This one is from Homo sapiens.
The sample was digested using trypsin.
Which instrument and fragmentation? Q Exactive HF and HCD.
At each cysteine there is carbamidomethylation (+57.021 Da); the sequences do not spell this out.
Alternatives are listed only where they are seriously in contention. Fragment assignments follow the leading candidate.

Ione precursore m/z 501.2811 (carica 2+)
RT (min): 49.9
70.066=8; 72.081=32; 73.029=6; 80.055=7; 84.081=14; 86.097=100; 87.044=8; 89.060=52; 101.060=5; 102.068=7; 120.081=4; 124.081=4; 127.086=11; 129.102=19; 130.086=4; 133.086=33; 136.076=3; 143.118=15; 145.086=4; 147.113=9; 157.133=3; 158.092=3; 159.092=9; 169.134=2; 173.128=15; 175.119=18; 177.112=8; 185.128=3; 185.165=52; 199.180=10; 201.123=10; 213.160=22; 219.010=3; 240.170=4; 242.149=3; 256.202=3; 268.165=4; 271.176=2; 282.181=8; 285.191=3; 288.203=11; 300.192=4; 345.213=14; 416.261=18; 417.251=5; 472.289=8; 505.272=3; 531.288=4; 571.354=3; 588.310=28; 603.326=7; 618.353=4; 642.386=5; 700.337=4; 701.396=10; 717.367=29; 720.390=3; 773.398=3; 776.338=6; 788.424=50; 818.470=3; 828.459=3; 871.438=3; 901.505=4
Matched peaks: 175.119 is y1 +R, 288.203 is y2 +I, 417.251 is y3 +E, 603.326 is y4 +W, 717.367 is y5 +N, 285.191 is b2 +LK[Carbamyl], 158.092 is y1-NH3, 271.176 is y2-NH3, 700.337 is y5-NH3, 871.438 is y6-NH3, 268.165 is b2-NH3, 86.097 is imm(L/I), 159.092 is imm(W)
Assignment: LK[Carbamyl]NWEIR [medium]
Neutral mass: 1000.548 Da